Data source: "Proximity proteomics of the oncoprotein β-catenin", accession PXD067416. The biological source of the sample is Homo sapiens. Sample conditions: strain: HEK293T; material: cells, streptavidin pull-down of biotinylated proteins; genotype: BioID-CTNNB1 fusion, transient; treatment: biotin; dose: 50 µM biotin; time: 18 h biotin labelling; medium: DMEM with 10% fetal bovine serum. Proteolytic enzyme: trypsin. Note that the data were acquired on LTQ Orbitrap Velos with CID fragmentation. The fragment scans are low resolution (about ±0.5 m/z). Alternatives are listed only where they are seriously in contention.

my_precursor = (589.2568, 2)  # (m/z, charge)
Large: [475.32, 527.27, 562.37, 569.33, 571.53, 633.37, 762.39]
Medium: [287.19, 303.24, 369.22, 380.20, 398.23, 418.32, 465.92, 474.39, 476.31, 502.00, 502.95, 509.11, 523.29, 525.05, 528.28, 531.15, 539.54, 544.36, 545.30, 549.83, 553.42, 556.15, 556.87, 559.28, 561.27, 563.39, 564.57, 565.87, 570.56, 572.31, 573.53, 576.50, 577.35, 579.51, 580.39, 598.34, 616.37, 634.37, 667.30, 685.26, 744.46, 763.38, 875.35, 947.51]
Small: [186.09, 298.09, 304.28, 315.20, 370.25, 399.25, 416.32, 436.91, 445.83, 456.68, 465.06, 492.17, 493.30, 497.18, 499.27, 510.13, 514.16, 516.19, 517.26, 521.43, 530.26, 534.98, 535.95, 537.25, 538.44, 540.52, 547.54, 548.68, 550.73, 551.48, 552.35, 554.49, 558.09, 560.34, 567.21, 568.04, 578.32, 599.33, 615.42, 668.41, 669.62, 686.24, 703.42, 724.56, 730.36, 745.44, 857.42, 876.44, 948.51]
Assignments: {"562.37": "y5", "633.37": "y6", "475.32": "y4", "762.39": "y7", "527.27": "b5-18", "563.39": "y5 13C", "580.39": "parent-18^2", "398.23": "b4-18", "303.24": "y2", "685.26": "b7-18", "634.37": "y6 13C", "545.30": "b5", "763.38": "y7 13C", "598.34": "b6-18", "474.39": "y9^2", "875.35": "b9", "947.51": "y9", "476.31": "y4 13C", "544.36": "y5-18", "418.32": "y3", "744.46": "y7-18", "416.32": "b4", "948.51": "y9 13C", "703.42": "b7", "876.44": "b9 13C", "857.42": "b9-18", "615.42": "y6-18"}
Interpretation: ETGQEASGDQR
Estimated confidence: firm
Not ruled out: none
Chemical formula: C44H72N16O22 | Calculated monoisotopic mass: 1176.5007 Da | Precursor mass error: -1.4 ppm | Share of listed intensity explained: 52% | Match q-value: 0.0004 | Protein's organism: Homo sapiens | Stretches of unproven order: E1-T2, G3-Q4, Q10-R11